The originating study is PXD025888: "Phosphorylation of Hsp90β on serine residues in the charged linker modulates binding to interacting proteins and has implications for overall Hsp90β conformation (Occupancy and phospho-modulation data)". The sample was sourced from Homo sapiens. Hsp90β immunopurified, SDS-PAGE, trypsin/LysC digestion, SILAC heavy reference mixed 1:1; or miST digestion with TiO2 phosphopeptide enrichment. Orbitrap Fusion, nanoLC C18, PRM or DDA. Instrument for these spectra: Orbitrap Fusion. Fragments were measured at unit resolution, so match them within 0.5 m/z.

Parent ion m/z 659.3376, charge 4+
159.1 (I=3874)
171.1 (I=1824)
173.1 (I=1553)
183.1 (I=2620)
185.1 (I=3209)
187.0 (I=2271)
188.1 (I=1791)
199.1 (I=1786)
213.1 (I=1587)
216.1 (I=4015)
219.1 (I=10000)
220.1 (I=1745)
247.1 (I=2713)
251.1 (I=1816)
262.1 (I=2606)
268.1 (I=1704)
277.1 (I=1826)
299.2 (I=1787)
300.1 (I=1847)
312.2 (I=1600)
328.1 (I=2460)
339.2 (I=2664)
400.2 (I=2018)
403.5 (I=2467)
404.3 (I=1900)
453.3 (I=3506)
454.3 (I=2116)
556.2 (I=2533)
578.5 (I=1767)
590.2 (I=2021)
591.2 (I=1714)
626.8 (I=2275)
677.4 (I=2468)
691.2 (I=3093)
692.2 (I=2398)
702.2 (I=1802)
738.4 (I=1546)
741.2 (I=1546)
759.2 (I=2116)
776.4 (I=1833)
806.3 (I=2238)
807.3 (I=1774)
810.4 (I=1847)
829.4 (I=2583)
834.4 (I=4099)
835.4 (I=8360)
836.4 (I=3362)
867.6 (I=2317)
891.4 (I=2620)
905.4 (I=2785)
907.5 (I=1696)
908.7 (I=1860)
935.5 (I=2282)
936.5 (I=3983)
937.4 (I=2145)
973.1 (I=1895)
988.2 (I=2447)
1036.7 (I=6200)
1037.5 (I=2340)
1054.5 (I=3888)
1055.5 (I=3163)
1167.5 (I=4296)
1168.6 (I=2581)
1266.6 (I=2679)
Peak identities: y3 +IAK[Label:13C(6)15N(2)] at 339.2 | y4 +N at 453.3 | y5 +H at 590.2 | y6 +S at 677.4 | y7 +V at 776.4 | y8 +D at 891.4 | y9 +Y at 1054.5 | y10 +I at 1167.5 | y11 +V at 1266.6 | y12^2+ +H at 702.2 | y17^2+ at 988.2 | y18^2+ +P at 1036.7 | y18^3+ at 691.2 | b2 +VF at 247.1 | a2 at 219.1 | y9 isotope at 1055.5 | y10 isotope at 1168.6
Matches:
#1 VFNTTPDDLDLHVIYDVSHNIAK[Label:13C(6)15N(2)] 99%
PTMs: a heavy SILAC label on K23
Molecular formula: C112[13C]6H180N28[15N]2O38
Matched intensity: 34%
Bond coverage: 13 of 22
From protein: RNA-splicing ligase RtcB homolog (RTCB, Q9Y3I0)
Measured neutral mass: 2633.321 Da
Stretches of unproven order: V1-F2, N3-T5, D7-L11, I21-K23